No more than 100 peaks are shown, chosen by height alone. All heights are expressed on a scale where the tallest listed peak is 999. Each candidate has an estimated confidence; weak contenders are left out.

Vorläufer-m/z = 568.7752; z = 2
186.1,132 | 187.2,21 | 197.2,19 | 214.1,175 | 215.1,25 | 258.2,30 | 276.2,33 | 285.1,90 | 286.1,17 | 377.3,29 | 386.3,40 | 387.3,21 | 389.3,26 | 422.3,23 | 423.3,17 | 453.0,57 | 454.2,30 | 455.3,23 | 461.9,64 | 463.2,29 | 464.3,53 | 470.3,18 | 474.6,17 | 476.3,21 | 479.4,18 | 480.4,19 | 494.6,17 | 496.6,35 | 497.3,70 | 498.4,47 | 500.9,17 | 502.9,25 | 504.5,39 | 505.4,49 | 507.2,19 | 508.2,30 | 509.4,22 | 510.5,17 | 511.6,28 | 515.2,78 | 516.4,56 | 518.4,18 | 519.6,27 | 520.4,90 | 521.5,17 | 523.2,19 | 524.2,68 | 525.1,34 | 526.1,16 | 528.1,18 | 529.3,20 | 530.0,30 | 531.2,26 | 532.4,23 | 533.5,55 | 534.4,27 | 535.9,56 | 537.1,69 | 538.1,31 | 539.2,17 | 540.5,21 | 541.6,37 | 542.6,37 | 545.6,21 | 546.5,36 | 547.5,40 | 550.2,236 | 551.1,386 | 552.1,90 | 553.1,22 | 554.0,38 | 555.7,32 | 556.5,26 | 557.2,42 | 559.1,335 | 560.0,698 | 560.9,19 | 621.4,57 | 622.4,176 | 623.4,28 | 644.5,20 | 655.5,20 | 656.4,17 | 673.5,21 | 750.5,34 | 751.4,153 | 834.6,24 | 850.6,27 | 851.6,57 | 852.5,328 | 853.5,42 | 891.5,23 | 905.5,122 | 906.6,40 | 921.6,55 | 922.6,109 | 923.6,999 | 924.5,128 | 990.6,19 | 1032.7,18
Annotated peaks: 186.1: a2, 214.1: b2, 276.2: y2, 285.1: b3, 377.3: y3, 386.3: b4, 464.3: y4, 497.3: b5-H2O, 515.2: b5, 560.0: precursor-H2O++, 622.4: y6, 623.4: y6 isotope, 673.5: b7, 751.4: y7, 852.5: y8, 853.5: y8 isotope, 905.5: y9-H2O, 923.6: y9, 924.5: y9 isotope
Peptide call: NVATEGTSTQ[Deamidated]K
Estimated confidence: confident, 99%
Mods: deamidation on Q10 | Theoretical neutral mass: 1135.5357 Da | Precursor error: +0.1 ppm | Explained intensity: 49% | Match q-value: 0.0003 | From protein: ATP-dependent RNA helicase DDX24 (DDX24, Q9GZR7) | Protein positions: 106-116 | Species: Homo sapiens

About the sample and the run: Sample: Homo sapiens. The study maps proteins bound to the long non-coding RNA TUG1 in HEK293T cells by CRISPR-guided proximity biotinylation (CARPID) followed by quantitative mass spectrometry, under normal conditions and after camptothecin treatment. MALAT1-targeted CARPID serves as a specificity comparison. CARPID: dCasRx-guided biotin ligase labelling of lncRNA-proximal proteins in HEK293T cells, streptavidin enrichment of biotinylated proteins, digestion and quantitative LC-MS/MS. Protein cleavage by trypsin. Fragment masses are of low resolution, good to about 0.5 m/z.